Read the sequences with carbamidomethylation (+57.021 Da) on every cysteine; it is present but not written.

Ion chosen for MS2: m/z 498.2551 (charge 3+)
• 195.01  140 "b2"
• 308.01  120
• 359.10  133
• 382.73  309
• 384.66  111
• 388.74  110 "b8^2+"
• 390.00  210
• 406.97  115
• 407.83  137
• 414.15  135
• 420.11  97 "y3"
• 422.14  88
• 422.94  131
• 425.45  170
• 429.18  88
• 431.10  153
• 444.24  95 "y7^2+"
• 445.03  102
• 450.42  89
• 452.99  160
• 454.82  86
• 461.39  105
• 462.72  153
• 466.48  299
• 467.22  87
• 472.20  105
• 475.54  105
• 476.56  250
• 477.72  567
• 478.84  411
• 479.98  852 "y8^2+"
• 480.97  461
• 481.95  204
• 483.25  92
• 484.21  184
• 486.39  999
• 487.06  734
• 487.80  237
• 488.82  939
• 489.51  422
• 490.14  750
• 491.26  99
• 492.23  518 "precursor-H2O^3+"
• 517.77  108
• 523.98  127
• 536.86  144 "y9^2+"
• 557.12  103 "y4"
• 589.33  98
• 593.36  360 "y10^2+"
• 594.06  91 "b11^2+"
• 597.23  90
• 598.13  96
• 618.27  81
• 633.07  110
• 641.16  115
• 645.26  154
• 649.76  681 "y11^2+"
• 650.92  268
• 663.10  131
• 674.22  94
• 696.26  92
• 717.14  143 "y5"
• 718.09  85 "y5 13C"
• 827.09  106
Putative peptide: GHLLNAGICHLCK (90%); else GHLLNAGLCHLCK (10%)
The I/L forms fit the peaks equally well.
PTMs: only the fixed ones; Precursor mass error: -0.3 ppm; Share of listed intensity explained: 23%; Bond coverage: 9 of 12; Stretches of unproven order: G1-H2, G7-I8, C12-K13

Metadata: Digestion: trypsin. How were the ions fragmented? By CID. Low-resolution MS/MS; allow 0.5 m/z on fragment masses.